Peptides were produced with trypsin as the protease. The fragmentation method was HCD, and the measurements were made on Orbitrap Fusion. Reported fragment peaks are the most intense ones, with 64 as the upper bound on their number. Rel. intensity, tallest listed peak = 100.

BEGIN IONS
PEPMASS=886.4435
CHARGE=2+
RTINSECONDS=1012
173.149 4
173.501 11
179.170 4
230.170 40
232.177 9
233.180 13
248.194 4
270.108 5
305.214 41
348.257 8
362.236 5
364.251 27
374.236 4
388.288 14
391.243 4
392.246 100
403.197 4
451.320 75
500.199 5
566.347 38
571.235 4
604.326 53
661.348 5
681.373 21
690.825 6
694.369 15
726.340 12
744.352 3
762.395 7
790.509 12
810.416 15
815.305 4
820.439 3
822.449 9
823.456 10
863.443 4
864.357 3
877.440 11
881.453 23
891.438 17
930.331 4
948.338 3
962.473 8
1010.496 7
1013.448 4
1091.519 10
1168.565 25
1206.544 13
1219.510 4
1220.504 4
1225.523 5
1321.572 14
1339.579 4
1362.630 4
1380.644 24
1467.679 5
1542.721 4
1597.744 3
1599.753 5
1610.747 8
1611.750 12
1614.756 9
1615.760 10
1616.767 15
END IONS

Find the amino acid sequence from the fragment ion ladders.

At charge 2+, a precursor m/z of 886.4435 gives a neutral mass of 1770.872 Da.

y series, read from the C-terminus, beginning at water plus a proton (19.018):
y1 451.320: +432.302 = K(+304.21)
y2 566.347: +115.027 = D
y3 681.373: +115.026 = D
y4 810.416: +129.043 = E
y5 881.453: +71.037 = A
y6 1010.496: +129.043 = E
y8 1168.565: +158.069 = a gap, perhaps A + S, or G + T
y10 1380.644: +212.079 = a gap, perhaps D + P
Remainder from the last y ion to MH+: 391.24 = S with the terminal +304.21

b series, read from the N-terminus, starting from a proton (1.007):
b1 392.246: +391.239 = S with the terminal +304.21
b3 604.326: +212.080 = a gap, perhaps D + P
b4 661.348: +57.022 = G
b5 762.395: +101.047 = T
b6 891.438: +129.043 = E
b7 962.473: +71.035 = A
b8 1091.519: +129.046 = E
b9 1206.544: +115.025 = D
b10 1321.572: +115.028 = D
Remainder from the last b ion to MH+ minus water: 432.30 = K(+304.21)

These steps get as far as [TMTpro]-S[gap 212.080]GTEAEDDK[TMTpro], leaving the gaps open.

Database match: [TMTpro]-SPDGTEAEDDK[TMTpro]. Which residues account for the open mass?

212.080: PD, 212.080 by calculation
The peptide's calculated mass is 1770.877 Da.

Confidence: 0.99
Peak assignments: 270.108 = internal-PDG; 305.214 = cleaved tag; 364.251 = a1; 392.246 = b1; 451.320 = y1; 500.199 = internal-PDGTE; 566.347 = y2; 571.235 = internal-PDGTEA; 604.326 = b3; 661.348 = b4; 681.373 = y3; 690.825 = y10^2; 762.395 = b5; 810.416 = y4; 863.443 = y5-H2O; 877.440 = parent-H2O^2; 881.453 = y5; 891.438 = b6; 962.473 = b7; 1010.496 = y6; 1091.519 = b8; 1168.565 = y8; 1206.544 = b9; 1321.572 = b10; 1362.630 = y10-H2O; 1380.644 = y10